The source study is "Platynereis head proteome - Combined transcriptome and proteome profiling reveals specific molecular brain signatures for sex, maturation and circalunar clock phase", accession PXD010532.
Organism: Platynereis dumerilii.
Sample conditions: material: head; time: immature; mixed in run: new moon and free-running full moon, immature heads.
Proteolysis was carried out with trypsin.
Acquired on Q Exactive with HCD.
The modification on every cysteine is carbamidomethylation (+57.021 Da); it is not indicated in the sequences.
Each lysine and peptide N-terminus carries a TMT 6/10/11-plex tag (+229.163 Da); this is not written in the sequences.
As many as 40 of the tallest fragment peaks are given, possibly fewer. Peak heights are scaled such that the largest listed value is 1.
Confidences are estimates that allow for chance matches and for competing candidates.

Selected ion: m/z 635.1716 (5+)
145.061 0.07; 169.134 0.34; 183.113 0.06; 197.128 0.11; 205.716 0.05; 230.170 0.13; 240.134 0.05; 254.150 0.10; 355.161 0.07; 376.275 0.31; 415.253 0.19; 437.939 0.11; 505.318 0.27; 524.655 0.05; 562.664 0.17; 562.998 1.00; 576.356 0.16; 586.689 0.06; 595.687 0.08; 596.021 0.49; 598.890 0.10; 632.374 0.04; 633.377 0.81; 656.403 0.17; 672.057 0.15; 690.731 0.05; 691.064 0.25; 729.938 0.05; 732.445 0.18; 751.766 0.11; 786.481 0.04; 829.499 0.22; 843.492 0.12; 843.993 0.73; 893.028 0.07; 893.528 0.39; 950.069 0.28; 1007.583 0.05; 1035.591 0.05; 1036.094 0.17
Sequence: KKHDDFLDVLN(deam)GLSAPVGAEK at M+1
Match confidence: good
Modifications: deamidation on N11
Elemental formula: C132[13C]16H240N30[15N]4O41
Bond coverage: 15 of 20
Protein match: Myohemerythrin (A0A411F675)
Location: 78-98
Observed mass: 3170.822 Da (M+1 peak)
Order not fixed by the main ion series: K1-D4, L13-A15
Ion assignments:
145.061 0.07 ?; 169.134 0.34 int PV-CO; 183.113 0.06 ?; 197.128 0.11 int PV; 205.716 0.05 ?; 230.170 0.13 tag ion; 240.134 0.05 ?; 254.150 0.10 int PVG; 355.161 0.07 ?; 376.275 0.31 y1+; 415.253 0.19 y6++; 437.939 0.11 b5+++; 505.318 0.27 y2+; 524.655 0.05 b7+++; 562.664 0.17 ?; 562.998 1.00 b8+++; 576.356 0.16 y3+; 586.689 0.06 ?; 595.687 0.08 ?; 596.021 0.49 b9+++; 598.890 0.10 b4++; 632.374 0.04 ?; 633.377 0.81 y4+; 656.403 0.17 b5++; 672.057 0.15 b11+++; 690.731 0.05 ?; 691.064 0.25 b12+++; 729.938 0.05 b6++; 732.445 0.18 y5+; 751.766 0.11 ?; 786.481 0.04 b7++; 829.499 0.22 y6+; 843.492 0.12 ?; 843.993 0.73 b8++; 893.028 0.07 ?; 893.528 0.39 b9++; 950.069 0.28 b10++; 1007.583 0.05 b11++; 1035.591 0.05 ?; 1036.094 0.17 b12++